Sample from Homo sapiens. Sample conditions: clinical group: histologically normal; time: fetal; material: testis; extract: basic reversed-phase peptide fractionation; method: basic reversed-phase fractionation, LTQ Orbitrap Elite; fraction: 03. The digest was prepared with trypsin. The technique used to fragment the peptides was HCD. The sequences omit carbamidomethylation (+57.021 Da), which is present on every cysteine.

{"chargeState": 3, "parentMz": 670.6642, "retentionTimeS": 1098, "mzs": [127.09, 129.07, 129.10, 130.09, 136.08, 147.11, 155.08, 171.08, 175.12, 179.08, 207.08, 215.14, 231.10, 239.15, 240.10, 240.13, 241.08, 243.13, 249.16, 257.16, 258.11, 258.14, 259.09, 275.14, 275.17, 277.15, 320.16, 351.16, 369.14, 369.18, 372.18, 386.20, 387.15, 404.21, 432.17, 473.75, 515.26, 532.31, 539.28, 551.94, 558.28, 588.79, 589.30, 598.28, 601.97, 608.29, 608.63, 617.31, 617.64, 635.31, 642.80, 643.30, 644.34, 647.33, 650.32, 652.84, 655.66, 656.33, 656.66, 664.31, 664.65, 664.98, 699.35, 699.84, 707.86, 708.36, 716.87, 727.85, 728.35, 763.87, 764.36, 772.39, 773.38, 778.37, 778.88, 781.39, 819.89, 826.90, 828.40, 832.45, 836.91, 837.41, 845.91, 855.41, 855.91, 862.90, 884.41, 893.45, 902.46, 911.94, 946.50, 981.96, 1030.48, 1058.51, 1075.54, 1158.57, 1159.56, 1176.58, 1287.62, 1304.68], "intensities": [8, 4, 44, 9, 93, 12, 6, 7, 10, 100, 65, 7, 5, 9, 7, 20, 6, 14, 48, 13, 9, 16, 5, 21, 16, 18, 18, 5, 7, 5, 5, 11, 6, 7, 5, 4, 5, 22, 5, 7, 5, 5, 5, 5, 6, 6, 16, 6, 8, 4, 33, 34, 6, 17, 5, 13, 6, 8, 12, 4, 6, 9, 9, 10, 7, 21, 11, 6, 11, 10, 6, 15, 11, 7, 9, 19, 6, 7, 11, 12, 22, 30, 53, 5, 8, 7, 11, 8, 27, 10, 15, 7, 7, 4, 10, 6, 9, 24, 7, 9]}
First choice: (carb)-YLEEQKTENGKDKEQK, 0.99
Error: +0.3 ppm
Intensity explained: 63%
Bonds covered: 14 of 15
Source protein: Thyroid hormone receptor-associated protein 3 (THRAP3, Q9Y2W1)
Order not shown by the fragments: G10-K11
Interpreted peaks:
ion	m/z
y1 +K	147.11
y2 +Q	275.17
y3 +E	404.21
y4 +K	532.31
y5 +D	647.33
y7 +GK	832.45
y8 +N	946.50
y8^2	473.75
y9 +E	1075.54
y10 +T	1176.58
y10^2	588.79
y11 +K	1304.68
y11^2	652.84
y12^2 +Q	716.87
y13^2 +E	781.39
y14^2 +E	845.91
y15^2 +L	902.46
y15^3	601.97
b1 +(carb)-Y	207.08
b2 +L	320.16
y1-H2O	129.10
y1-NH3	130.09
y2-H2O	257.16
y2-NH3	258.14
y3-H2O	386.20
y9-NH3	1058.51
y10-H2O	1158.57
y10-NH3	1159.56
y12-H2O^2	707.86
y12-NH3^2	708.36
y13-H2O^2	772.39
y14-H2O^2	836.91
y14-NH3^2	837.41
y15-H2O^2	893.45
a1	179.08
precursor-NH3^3	664.98
internal LE-CO	215.14
internal TE	231.10
internal EQ-H2O	240.10
internal EE-H2O	241.08
internal LE	243.13
internal EQ	258.11
internal EE	259.09
internal EEQ-H2O	369.14
internal LEE	372.18
internal EEQ	387.15
immonium Y	136.08
y10^2 isotope	589.30